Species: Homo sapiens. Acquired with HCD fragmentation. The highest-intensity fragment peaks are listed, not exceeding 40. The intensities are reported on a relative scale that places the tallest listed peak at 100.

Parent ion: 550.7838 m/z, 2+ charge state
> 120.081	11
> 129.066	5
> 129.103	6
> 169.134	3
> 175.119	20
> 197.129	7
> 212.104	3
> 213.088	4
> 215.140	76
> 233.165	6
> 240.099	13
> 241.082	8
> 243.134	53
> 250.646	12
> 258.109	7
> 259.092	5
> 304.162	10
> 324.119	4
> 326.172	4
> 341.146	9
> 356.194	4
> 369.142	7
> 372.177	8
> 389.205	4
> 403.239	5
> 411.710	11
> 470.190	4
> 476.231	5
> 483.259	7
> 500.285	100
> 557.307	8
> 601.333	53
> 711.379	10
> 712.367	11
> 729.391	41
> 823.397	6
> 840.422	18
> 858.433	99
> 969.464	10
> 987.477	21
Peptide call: LEEQTPVER [confident]
Formula: C46H77N13O18
Precursor error: +1.9 ppm
Protein match: Cytoplasmic tyrosine-protein kinase BMX (BMX, P51813)
Protein positions: 68-76
Protein's organism: Homo sapiens
Neutral mass: 1099.553 Da
Peak labels: 169.13 internal PV-28, 175.12 y1, 197.13 internal PV, 215.14 a2, 240.10 internal EQ-18, 241.08 internal EE-18, 243.13 b2, 250.65 y4(2+), 258.11 internal EQ, 259.09 internal EE, 304.16 y2, 326.17 internal PVE, 356.19 y6-18(2+), 372.18 b3, 483.26 y4-17, 500.29 y4, 601.33 y5, 711.38 y6-18, 712.37 y6-17, 729.39 y6, 840.42 y7-18, 858.43 y7, 969.46 y8-18, 987.48 y8